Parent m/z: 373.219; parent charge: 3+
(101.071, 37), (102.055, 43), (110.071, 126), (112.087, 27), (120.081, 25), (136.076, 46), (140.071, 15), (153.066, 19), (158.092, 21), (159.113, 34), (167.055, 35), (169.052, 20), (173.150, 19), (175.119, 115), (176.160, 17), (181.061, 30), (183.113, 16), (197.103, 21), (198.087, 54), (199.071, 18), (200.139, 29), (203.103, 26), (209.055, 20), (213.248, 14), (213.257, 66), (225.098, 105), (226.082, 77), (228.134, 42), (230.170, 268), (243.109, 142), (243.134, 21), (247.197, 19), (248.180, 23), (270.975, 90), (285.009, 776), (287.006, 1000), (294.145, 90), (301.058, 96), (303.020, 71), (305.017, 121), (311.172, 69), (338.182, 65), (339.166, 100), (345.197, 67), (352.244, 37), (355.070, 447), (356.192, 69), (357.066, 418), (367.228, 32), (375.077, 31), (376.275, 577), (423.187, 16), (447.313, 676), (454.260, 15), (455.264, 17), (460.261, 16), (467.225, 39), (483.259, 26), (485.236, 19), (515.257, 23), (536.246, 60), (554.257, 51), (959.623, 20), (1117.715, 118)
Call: QNLESVAK(+229.16) 99%
Molecular formula: C45[13C]4H85N12[15N]O16; Matched intensity: 33%; Bond coverage: 5 of 7; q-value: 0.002; Protein: Sciellin (SCEL, O95171); Species: Homo sapiens; Order not fixed by the main ion series: Q1-N2, S5-V6
Peak assignments: a1 = 101.071 | Imm-E = 102.055 | b2-18 = 225.098 | b2-17 = 226.082 | cleaved tag = 230.170 | b2 = 243.109 | b3-18 = 338.182 | b3-17 = 339.166 | b3 = 356.192 | y1 = 376.275 | y2 = 447.313 | b4-18 = 467.225 | b4 = 485.236 | b5-18 = 554.257

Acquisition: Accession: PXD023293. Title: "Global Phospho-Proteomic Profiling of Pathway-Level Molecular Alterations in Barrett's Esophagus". The specimen is from Homo sapiens. Sample details: material: esophageal biopsy; multiplexed: Barrett's esophagus, paired adjacent normal and non-Barrett's control biopsies. Digest: trypsin. The mass spectrometer used for acquisition was Q Exactive HF-X. These are deconvoluted peaks, so an ion of higher charge, the precursor included, can appear at its 1+ m/z.